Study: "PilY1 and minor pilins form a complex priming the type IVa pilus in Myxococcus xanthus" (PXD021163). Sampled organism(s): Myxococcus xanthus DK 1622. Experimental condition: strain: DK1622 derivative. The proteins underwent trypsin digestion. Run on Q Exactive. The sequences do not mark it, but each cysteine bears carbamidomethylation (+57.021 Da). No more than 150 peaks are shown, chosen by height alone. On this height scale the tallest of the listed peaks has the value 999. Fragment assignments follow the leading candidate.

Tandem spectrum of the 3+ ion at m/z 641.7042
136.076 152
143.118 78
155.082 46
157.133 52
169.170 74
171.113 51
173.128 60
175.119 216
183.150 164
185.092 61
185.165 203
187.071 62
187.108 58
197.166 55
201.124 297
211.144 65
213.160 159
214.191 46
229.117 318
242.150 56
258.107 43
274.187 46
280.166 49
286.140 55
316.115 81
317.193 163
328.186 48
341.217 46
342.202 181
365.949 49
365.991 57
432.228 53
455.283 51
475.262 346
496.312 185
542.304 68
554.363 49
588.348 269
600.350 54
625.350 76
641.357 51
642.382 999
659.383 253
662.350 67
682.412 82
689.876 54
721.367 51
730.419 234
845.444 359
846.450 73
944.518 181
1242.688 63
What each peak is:
175.119: y1
185.092: int PS
185.165: int LV-CO
187.071: int DA
201.124: a2
213.160: int LV
229.117: b2
242.150: int LQ
258.107: int DAA
274.187: y2
286.140: int VDA
328.186: int IVD
341.217: int VLQ
342.202: b3
455.283: int ELVL
475.262: y4
554.363: b5
588.348: y5
659.383: y6
682.412: b6
730.419: y7
845.444: y8
846.450: y8 iso1
944.518: y9
Candidates:
1. VELVLQPSIVDAALSNVR: 99%
Molecular formula: C85H147N23O27
Share of listed intensity explained: 55%
Backbone bonds with an ion: 12 of 17
Protein: Alpha-2-macroglobulin (MXAN_0585, Q1DES0)
Protein's organism: Myxococcus xanthus